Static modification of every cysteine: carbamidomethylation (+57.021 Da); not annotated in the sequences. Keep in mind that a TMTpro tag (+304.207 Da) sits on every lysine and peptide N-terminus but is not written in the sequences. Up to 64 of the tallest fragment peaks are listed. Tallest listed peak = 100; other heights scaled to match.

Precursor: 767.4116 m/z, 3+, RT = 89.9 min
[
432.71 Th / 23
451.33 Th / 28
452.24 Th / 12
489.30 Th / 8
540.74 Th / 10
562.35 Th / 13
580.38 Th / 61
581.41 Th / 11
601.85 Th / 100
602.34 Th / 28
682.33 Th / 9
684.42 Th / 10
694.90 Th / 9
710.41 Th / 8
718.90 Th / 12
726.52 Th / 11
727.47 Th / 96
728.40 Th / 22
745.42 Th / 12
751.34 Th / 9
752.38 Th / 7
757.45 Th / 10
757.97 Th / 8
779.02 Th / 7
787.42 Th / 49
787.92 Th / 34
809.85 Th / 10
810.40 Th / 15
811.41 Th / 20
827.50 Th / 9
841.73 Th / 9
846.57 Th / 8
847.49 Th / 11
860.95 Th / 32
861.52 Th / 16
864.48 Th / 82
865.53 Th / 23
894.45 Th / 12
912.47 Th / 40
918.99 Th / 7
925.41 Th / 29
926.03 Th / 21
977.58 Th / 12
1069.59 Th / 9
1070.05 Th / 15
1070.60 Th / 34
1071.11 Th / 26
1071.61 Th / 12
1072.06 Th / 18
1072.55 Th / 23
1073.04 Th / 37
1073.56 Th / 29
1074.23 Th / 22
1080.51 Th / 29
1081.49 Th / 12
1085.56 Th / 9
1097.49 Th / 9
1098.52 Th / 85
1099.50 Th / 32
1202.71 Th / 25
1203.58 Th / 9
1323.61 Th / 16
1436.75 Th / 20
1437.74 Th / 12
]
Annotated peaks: y1 at 451.33, y2 at 580.38, y3 at 727.47, y4 at 864.48, y5 at 977.58, y5^2 at 489.30, y7 at 1202.71, y7^2 at 601.85, y8^2 at 694.90, y9^2 at 745.42, y10^2 at 810.40, b3 at 682.33, b4 at 811.41, b5 at 912.47, b6 at 1098.52, b8 at 1323.61, b9 at 1436.75, b9^2 at 718.90, b10^2 at 787.42, b11^2 at 860.95, y2-H2O at 562.35, y4-NH3 at 847.49, b5-H2O at 894.45, b6-H2O at 1080.51, b6-H2O^2 or y10^3 at 540.74, b12^2 or y12^2 at 925.41, y2 iso1 at 581.41, y3 iso1 at 728.40, y4 iso1 at 865.53, b6-H2O iso1 at 1081.49, b6 iso1 at 1099.50, y7 iso1 at 1203.58, b9 iso1 at 1437.74
Rank 1: FTEETWPQIHFEK
ID confidence: firm, 99%
Elemental formula: C96[13C]14H160N20[15N]4O29
Error: -0.2 ppm
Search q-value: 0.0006
Order not fixed by the main ion series: F1-E3, P7-Q8

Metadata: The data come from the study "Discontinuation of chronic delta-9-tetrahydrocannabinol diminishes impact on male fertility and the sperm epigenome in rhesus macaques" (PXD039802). The analysed material came from Macaca mulatta. Sample details: run type: fraction series; material: seminal fluid; mixed conditions: pre-THC, moderate THC, heavy THC and post-discontinuation samples plus pooled reference. Peptides were produced with trypsin as the protease. Note that the instrument was Orbitrap Fusion. Fragment m/z values are accurate only to about 0.5.